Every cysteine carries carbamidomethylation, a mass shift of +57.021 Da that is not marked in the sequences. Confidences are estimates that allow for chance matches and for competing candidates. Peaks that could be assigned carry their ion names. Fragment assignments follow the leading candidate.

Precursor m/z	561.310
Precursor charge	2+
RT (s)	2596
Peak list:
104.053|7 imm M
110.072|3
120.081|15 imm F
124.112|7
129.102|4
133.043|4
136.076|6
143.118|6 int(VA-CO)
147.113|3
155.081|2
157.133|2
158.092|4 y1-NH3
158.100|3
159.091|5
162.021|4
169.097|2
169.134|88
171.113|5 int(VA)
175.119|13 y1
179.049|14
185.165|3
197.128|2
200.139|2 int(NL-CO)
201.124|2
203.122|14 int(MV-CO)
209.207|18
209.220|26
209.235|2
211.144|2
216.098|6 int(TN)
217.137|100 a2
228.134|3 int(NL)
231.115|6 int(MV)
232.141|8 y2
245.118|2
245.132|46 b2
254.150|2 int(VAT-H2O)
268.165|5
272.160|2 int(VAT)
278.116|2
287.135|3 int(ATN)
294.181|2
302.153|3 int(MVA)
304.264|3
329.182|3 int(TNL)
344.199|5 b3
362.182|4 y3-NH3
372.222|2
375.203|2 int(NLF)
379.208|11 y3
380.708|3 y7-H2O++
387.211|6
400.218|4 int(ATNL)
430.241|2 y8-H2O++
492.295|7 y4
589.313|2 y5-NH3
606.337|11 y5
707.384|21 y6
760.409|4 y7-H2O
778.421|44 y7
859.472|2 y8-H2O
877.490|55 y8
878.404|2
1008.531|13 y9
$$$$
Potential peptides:
- IMVATNLFGR, probability 0.99
Formula: C50H84N14O13S
Matched intensity: 66%
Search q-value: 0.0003
Residues the ladder does not order: none

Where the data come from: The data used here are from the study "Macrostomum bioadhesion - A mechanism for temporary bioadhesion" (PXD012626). Sample from Macrostomum lignano. Sample conditions: strain: DV1. The proteins were cleaved with trypsin. The instrument in this experiment was Q Exactive; ions were fragmented by HCD.